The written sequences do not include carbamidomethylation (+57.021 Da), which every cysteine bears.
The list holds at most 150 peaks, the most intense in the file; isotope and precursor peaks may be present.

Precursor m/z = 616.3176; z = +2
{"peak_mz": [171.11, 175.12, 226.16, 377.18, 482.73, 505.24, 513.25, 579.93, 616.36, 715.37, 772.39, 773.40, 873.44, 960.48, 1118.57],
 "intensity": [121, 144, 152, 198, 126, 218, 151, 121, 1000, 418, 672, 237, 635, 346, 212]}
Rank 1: LGTSTGPLQSDR (confident)
Formula: C50H86N16O20
Precursor mass error: +0.2 ppm
Explained intensity: 67%
Backbone bonds with an ion: 9 of 11
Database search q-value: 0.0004
Source protein: Cytosolic purine 5'-nucleotidase (BV898_00059, A0A1W0XEM3)
Residues: 805-816
Taxon: Hypsibius exemplaris
Observed mass: 1230.621 Da
Residues the ladder does not order: P7-L8, S10-D11
Fragment assignments:
b2: 171.11
y1: 175.12
y3: 377.18
y4: 505.24
y6: 715.37
y7: 772.39
y7 13C: 773.40
y8: 873.44
y9: 960.48
y11: 1118.57

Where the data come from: The study's record names Ramazzottius varieornatus and Hypsibius exemplaris. Conditions of this sample: material: storage cells; treatment: starved 48 h. Proteins were proteolysed with trypsin. The instrument in this experiment was Orbitrap Exploris 480; ions were fragmented by HCD.